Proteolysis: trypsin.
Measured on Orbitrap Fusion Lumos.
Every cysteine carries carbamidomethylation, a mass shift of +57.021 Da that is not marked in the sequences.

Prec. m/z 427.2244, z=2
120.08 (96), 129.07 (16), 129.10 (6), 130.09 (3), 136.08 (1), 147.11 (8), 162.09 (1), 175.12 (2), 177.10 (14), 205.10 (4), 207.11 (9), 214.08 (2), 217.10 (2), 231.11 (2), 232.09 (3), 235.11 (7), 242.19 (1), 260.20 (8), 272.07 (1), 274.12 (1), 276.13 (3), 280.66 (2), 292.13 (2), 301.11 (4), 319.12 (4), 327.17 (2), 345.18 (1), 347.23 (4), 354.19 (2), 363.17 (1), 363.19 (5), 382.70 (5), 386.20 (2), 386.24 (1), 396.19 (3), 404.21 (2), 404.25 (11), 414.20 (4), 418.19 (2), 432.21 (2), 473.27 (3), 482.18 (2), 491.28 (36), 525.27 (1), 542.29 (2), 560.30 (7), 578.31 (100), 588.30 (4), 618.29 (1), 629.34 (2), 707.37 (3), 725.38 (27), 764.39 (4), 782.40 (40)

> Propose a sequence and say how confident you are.
AGFSSGSLK
Confidence: confident

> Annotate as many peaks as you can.
120.08 (imm. F), 129.07 (b2), 129.10 (y1-H2O), 130.09 (y1-NH3), 147.11 (y1), 177.10 (int(GF-CO)), 205.10 (int(GF)), 207.11 (int(FS-CO)), 214.08 (int(SSG-H2O)), 217.10 (int(FS-H2O)), 232.09 (int(SSG)), 235.11 (int(FS)), 242.19 (y2-H2O), 260.20 (y2), 274.12 (int(GFS-H2O)), 276.13 (b3), 280.66 (y6-H2O(2+)), 292.13 (int(GFS)), 319.12 (int(SSGS)), 347.23 (y3), 354.19 (y7-H2O(2+)), 363.17 (b4), 363.19 (y7(2+)), 382.70 (y8-H2O(2+)), 386.24 (y4-H2O), 404.25 (y4), 473.27 (y5-H2O), 491.28 (y5), 560.30 (y6-H2O), 578.31 (y6), 707.37 (y7-H2O), 725.38 (y7), 764.39 (y8-H2O), 782.40 (y8)

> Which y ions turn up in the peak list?
y1, y2, y3, y4, y5, y6, y7 and y8.

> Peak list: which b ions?
b2, b3 and b4.

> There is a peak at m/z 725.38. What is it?
The peak at m/z 725.38 comes from y7, that is, the last 7 residues (FSSGSLK), charge 1+.